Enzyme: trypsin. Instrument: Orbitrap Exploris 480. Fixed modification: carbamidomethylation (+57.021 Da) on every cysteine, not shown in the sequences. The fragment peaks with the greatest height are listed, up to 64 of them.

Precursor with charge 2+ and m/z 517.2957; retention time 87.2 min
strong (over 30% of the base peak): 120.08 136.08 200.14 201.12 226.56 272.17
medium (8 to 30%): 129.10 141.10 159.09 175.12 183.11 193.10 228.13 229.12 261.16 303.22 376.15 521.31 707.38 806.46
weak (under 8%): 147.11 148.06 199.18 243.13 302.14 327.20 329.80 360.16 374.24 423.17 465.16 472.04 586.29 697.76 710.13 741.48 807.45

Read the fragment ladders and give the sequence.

Precursor m/z = 517.2957, charge = 2+, neutral mass = 1032.577 Da.

y fragments, read from the C-terminus, starting with one water and one proton (19.018):
y1 147.11: +128.09 = K
y2 261.16: +114.05 = N
y3 374.24: +113.08 = L/I
y4 521.31: +147.07 = F
y5 707.38: +186.07 = W
y6 806.46: +99.08 = V
Whole peptide (MH+) minus the last y ion: 227.12 = a mass that would fit A + R, or L/I + N, or Q + V

Reading from the N-terminal end, the b series starts at a proton (1.007):
b2 228.13: +227.12 = a mass that would fit A + R, or L/I + N, or Q + V
b3 327.20: +99.07 = V

So far the sequence reads [227.12 Da]VWFLNK, with masses in place of the unread parts. L stands for leucine or isoleucine, which have the same mass.

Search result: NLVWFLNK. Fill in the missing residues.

227.12 = NL (calculated 227.127)
Whole peptide: calculated 1032.576 Da, measured 1032.577.

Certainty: firm
Ions assigned:
120.08: imm. F
129.10: y1-H2O
147.11: y1
159.09: imm. W
200.14: a2
228.13: b2
261.16: y2
327.20: b3
374.24: y3
521.31: y4
707.38: y5
806.46: y6